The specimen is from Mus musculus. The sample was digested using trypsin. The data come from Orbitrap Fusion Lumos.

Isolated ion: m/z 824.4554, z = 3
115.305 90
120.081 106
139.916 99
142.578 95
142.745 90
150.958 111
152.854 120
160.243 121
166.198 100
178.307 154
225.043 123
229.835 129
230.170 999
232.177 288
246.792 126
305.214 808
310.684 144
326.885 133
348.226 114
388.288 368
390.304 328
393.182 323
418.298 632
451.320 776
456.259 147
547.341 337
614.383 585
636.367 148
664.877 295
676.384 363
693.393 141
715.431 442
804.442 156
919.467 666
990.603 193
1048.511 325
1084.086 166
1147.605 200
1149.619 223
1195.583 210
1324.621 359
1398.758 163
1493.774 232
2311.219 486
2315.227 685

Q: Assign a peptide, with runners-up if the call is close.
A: [TMTpro]-LEEQDEFEK[TMTpro]TYK[TMTpro] (confidence 99%)

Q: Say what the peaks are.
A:
120.081,F immonium
305.214,tag ion
390.304,a1
418.298,b1
451.320,y1
547.341,b2
614.383,y2
676.384,b3
715.431,y3
804.442,b4
919.467,b5
1048.511,b6
1195.583,b7
1324.621,b8

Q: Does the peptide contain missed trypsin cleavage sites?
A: Yes, 1: after K9.

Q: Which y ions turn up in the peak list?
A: y1, y2 and y3.

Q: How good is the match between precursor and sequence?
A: The calculated value is m/z 824.4544, and the resulting error is +1.2 ppm.

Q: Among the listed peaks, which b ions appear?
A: b1, b2, b3, b4, b5, b6, b7 and b8.